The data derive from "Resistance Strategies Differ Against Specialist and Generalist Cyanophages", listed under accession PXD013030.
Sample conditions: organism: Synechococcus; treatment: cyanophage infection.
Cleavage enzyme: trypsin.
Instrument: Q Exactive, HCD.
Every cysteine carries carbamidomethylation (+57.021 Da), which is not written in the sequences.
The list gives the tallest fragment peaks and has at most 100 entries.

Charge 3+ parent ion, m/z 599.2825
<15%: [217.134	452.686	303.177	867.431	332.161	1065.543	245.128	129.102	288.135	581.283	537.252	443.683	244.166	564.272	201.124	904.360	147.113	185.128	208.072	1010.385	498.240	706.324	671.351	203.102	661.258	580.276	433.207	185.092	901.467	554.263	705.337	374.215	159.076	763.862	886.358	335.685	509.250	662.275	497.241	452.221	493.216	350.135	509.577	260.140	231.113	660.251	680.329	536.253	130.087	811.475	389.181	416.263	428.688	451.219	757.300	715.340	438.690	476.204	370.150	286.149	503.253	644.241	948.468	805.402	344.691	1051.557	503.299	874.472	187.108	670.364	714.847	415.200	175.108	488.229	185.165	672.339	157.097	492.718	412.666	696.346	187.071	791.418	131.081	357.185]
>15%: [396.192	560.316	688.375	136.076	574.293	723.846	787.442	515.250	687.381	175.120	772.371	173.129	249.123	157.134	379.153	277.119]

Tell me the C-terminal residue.
Residue: arginine (R).

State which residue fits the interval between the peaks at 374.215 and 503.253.
They sit 129.038 apart, and that matches glutamate (E) (residue mass 129.043).

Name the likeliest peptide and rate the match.
M[+15.9949]ANEGAAYADVLAEAQR, very strong

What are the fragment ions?
y1 (175.120); y2 (303.177); y3 (374.215); y4 (503.253); y5 (574.293); y6 (687.381); y8 (901.467); b7 (661.258); b10 (1010.385); y2-NH3 (286.149); y3-NH3 (357.185); y6-NH3 (670.364); y6-NH3++ (335.685); y14-NH3++ (723.846); b7-NH3 (644.241); Imm-Y (136.076)

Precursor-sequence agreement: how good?
With a calculated m/z of 599.2808, the error comes to +2.8 ppm.

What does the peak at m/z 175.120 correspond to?
At m/z 175.120 the ion is y1, which denotes the last residue (R), charge 1+.

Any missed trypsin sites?
Zero missed sites.

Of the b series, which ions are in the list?
b7 and b10.